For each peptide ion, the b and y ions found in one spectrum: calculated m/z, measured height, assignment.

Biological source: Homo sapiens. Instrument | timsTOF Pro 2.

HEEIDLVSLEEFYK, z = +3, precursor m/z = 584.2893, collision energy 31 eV
267.109 0.22 = b2
310.176 0.45 = y2
312.635 0.28 = b5++
369.177 0.19 = b6++
396.151 0.51 = b3
457.245 0.28 = y3
509.235 0.17 = b4
586.287 0.30 = y4
624.262 0.57 = b5
715.330 0.27 = y5
721.346 0.06 = b12++
737.346 1.00 = b6
828.414 0.38 = y6
836.415 0.05 = b7
915.446 0.27 = y7
923.447 0.12 = b8
1014.514 0.15 = y8

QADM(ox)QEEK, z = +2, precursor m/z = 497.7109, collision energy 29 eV
276.155 1.00 = y2
405.198 0.67 = y3
462.165 0.20 = b4
533.257 0.39 = y4
680.292 0.22 = y5
795.319 0.53 = y6
866.356 1.00 = y7

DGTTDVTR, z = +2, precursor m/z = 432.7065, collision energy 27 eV
274.103 0.07 = b3
276.167 0.27 = y2
375.151 0.06 = b4
375.235 0.35 = y3
490.178 0.05 = b5
490.262 0.41 = y4
591.310 1.00 = y5
692.357 0.33 = y6
749.379 0.15 = y7

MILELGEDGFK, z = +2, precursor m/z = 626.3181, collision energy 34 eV
245.132 0.46 = b2
351.203 0.26 = y3
358.216 0.15 = b3
466.230 0.30 = y4
487.258 0.27 = b4
595.272 0.23 = y5
652.294 1.00 = y6
765.378 0.73 = y7
894.420 0.30 = y8
1007.504 0.27 = y9
1120.589 0.06 = y10

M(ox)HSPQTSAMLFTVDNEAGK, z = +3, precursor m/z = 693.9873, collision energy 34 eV
285.102 0.39 = b2
366.680 0.81 = y7++
372.134 0.50 = b3
393.166 0.65 = b7++
404.214 0.30 = y4
417.204 0.66 = y8++
428.685 0.44 = b8++
490.738 0.37 = y9++
494.205 0.52 = b9++
518.257 0.52 = y5
547.280 0.78 = y10++
550.747 0.57 = b10++
597.245 0.70 = b5
624.281 0.53 = b11++
633.284 0.75 = y6
698.293 0.47 = b6
732.352 1.00 = y7
785.325 0.11 = b7
833.400 0.29 = y8
856.362 0.91 = b8
898.430 0.46 = y17++
980.468 0.44 = y9
987.402 0.60 = b9
1093.552 0.10 = y10
1100.486 0.44 = b10
1224.593 0.22 = y11

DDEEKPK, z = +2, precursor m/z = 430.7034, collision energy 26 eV
231.061 0.26 = b2
244.166 0.35 = y2
360.104 0.45 = b3
372.261 0.25 = y3
501.303 0.53 = y4
617.241 0.11 = b5
630.346 1.00 = y5
714.294 0.27 = b6
745.373 0.28 = y6

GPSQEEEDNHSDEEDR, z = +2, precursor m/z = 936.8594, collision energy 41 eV
419.188 0.26 = y3
548.231 1.00 = y4
663.258 0.57 = y5
750.290 0.90 = y6
887.349 0.52 = y7
1116.419 0.57 = y9

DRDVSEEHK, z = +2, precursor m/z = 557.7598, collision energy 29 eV
284.172 0.12 = y2
387.162 0.27 = b3
413.214 0.31 = y3
573.263 0.56 = b5
702.305 0.41 = b6
831.348 1.00 = b7
968.407 0.56 = b8